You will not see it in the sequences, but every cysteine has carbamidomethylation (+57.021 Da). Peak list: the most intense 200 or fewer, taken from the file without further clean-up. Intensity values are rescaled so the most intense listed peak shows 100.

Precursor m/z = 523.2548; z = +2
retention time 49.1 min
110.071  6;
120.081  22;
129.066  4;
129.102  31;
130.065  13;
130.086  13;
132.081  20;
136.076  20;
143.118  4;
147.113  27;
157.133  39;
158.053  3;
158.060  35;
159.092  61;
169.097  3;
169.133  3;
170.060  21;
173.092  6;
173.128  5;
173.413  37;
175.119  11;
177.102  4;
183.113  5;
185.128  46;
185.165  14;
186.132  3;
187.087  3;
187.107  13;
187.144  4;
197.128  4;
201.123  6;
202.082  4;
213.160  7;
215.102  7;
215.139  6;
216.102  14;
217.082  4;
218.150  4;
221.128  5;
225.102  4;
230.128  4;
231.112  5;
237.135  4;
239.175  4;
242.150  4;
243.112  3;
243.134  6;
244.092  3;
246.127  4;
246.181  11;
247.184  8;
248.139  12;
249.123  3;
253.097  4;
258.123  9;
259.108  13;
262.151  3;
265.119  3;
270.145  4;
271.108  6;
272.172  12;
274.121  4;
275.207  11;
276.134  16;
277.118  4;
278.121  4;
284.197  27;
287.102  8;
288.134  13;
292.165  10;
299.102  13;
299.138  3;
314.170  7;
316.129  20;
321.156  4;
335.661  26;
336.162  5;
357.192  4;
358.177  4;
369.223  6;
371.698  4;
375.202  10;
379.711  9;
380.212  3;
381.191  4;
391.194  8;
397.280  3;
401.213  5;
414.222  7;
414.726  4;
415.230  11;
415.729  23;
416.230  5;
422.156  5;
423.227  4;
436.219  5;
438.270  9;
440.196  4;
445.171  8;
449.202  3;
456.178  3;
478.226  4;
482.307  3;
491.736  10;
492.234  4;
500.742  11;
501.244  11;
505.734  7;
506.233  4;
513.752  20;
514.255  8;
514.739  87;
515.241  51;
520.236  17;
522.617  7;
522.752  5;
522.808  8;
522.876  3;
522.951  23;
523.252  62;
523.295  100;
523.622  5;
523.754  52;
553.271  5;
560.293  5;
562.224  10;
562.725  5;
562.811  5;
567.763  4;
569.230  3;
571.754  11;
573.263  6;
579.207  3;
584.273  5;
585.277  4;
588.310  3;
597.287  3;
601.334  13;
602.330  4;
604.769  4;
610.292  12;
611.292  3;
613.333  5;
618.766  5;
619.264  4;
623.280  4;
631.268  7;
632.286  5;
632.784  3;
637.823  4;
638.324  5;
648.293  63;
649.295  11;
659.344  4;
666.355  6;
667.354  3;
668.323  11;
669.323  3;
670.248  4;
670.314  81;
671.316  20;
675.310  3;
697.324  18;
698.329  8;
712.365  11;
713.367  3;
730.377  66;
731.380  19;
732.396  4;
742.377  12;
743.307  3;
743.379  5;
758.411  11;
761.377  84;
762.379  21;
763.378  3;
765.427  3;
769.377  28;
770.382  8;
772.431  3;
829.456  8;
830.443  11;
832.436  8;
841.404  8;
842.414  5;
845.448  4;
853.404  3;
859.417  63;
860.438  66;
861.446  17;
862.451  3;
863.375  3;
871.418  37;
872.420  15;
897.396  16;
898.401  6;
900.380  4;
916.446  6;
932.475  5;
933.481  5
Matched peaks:
514.74	parent-NH3^2+
730.38	y5
859.42	y6
523.25	parent^2+
159.09	W immonium
523.75	parent^2+ isotope
515.24	parent-NH3^2+ isotope
129.10	y1-H2O
147.11	y1
136.08	Y immonium
316.13	b2
731.38	y5 isotope
130.09	y1-NH3
288.13	a2
601.33	y4
712.37	y5-H2O
275.21	y2
438.27	y3
445.17	b3
841.40	y6-H2O
584.27	int(EYYK)
422.16	int(EEY)
842.41	y6-H2O isotope
585.28	int(EYYK) isotope
456.18	int(EYY)
713.37	y5-H2O isotope
Shortlist:
1. WEEYYKK (almost certain, 99%)
PTMs: none; Chemical formula: C51H68N10O14; Precursor neutral mass: 1044.495 Da; Specificity: one end was not made by the enzyme

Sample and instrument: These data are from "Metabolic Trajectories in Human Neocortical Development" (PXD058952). Sampled organism(s): Homo sapiens. Proteins were subjected to digestion with trypsin. Run on Orbitrap Fusion, fragmented with HCD.